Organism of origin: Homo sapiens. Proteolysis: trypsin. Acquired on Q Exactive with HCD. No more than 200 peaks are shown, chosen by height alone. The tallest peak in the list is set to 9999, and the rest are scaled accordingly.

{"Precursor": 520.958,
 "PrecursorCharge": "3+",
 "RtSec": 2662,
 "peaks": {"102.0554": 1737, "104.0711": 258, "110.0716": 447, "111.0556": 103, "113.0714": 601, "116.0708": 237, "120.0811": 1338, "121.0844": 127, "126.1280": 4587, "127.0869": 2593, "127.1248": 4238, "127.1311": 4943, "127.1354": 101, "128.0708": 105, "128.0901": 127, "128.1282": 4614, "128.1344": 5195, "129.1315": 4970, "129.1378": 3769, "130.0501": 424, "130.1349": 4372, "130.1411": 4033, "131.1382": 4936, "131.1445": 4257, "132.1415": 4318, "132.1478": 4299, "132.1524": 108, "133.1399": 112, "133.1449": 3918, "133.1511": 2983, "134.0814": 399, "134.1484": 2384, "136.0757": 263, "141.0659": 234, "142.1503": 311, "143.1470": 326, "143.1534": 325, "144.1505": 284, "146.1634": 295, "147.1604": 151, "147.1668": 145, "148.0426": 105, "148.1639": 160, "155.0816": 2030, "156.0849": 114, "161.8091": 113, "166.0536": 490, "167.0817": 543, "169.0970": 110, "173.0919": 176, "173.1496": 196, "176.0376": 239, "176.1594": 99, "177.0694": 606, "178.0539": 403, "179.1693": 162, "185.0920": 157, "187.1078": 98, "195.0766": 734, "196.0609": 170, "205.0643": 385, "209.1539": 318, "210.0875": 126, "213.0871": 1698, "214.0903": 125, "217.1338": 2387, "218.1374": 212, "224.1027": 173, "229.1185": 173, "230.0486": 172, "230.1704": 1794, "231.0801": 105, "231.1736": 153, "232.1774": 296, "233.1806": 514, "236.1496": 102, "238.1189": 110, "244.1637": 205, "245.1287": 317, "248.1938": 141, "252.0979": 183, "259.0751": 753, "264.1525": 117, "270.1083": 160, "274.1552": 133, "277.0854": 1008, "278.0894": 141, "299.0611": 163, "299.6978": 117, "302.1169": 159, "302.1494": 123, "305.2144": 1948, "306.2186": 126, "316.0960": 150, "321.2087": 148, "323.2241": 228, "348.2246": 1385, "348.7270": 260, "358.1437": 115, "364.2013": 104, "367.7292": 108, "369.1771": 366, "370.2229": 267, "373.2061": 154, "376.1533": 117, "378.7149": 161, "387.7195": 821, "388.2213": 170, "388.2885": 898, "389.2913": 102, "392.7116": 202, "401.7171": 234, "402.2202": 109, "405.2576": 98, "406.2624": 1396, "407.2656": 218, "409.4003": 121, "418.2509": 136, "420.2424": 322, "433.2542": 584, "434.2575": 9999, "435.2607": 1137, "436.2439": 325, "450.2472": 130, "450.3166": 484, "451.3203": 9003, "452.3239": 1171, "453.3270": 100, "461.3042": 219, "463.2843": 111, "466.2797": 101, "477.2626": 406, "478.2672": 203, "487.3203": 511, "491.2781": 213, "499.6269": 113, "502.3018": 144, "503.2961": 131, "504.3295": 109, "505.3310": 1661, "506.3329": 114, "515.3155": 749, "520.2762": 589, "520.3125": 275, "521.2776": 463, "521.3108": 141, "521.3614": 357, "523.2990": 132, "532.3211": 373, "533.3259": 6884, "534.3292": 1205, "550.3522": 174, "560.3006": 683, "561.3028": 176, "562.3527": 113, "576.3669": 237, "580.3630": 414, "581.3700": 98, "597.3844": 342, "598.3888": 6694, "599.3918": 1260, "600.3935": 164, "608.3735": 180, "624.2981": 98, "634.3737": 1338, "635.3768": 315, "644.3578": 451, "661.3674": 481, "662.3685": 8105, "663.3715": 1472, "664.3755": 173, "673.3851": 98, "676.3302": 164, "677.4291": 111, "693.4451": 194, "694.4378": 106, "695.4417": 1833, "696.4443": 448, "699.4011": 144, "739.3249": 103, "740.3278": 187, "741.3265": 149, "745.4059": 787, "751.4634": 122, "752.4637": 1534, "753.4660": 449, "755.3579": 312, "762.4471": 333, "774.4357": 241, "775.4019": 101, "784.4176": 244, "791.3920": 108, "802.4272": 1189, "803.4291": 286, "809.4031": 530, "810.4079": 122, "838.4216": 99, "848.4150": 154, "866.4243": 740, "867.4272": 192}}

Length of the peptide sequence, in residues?
The peptide is 8 residues long.

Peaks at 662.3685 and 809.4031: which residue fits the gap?
Subtraction gives 147.0346, which matches the residue mass of methionine (M) with oxidation (147.0354).

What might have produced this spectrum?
{"(tmtpro)-EVEM(ox)GPFK(tmtpro)": "99%"}

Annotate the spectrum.
  434.2575 b1
  451.3203 y1
  662.3685 b3
  533.3259 b2
  598.3888 y2
  128.1344 tag reporter
  129.1315 tag reporter
  127.1311 tag reporter
  131.1382 tag reporter
  128.1282 tag reporter
  126.1280 tag reporter
  130.1349 tag reporter
  132.1415 tag reporter
  132.1478 tag reporter
  131.1445 tag reporter
  127.1248 tag reporter
  130.1411 tag reporter
  133.1449 tag reporter
  129.1378 tag reporter
  133.1511 tag reporter
  127.0869 internal-GP-CO
  217.1338 internal-PF-CO
  134.1484 tag reporter
  155.0816 internal-GP
  305.2144 cleaved tag
  695.4417 y3
  102.0554 imm(E)
  505.3310 a2
  752.4637 y4
  663.3715 b3 M+1
  406.2624 a1
  348.2246 y3²⁺
  120.0811 imm(F)
  634.3737 a3
  599.3918 y2 M+1
  534.3292 b2 M+1
  802.4272 b5-CH4SO
  452.3239 y1 M+1
  435.2607 b1 M+1
  277.0854 internal-EM(ox)
  745.4059 b4-CH4SO
  259.0751 internal-EM(ox)-H2O
  515.3155 b2-H2O
  866.4243 b5
  177.0694 internal-M(ox)G-CO
  809.4031 b4
  644.3578 b3-H2O
  753.4660 y4 M+1
  696.4443 y3 M+1
  205.0643 internal-M(ox)G
  245.1287 internal-PF
  635.3768 a3 M+1
  803.4291 b5-CH4SO M+1
  348.7270 y3²⁺ M+1
  407.2656 a1 M+1
  218.1374 internal-PF-CO M+1
  867.4272 b5 M+1
  229.1185 internal-VE
  664.3755 b3 M+2
  600.3935 y2 M+2
  302.1169 internal-M(ox)GP
  848.4150 b5-H2O
  278.0894 internal-EM(ox) M+1
  121.0844 imm(F) M+1
  306.2186 cleaved tag M+1
  302.1494 internal-GPF
  810.4079 b4 M+1
  376.1533 internal-VEM(ox)
  299.6978 y2²⁺
  358.1437 internal-VEM(ox)-H2O
  506.3329 a2 M+1
  156.0849 internal-GP M+1
  499.6269 p-CH4SO³⁺
  133.1399 tag reporter
  677.4291 y3-H2O
  132.1524 tag reporter
  791.3920 b4-H2O
  127.1354 tag reporter
  453.3270 y1 M+2

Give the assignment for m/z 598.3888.
m/z 598.3888, ion y2, the last 2 residues (FK), charge 1+.

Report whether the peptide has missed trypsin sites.
None.

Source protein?
Cullin-associated NEDD8-dissociated protein 2 (CAND2, O75155), residues 1070 to 1077 (shared; other genes: 1).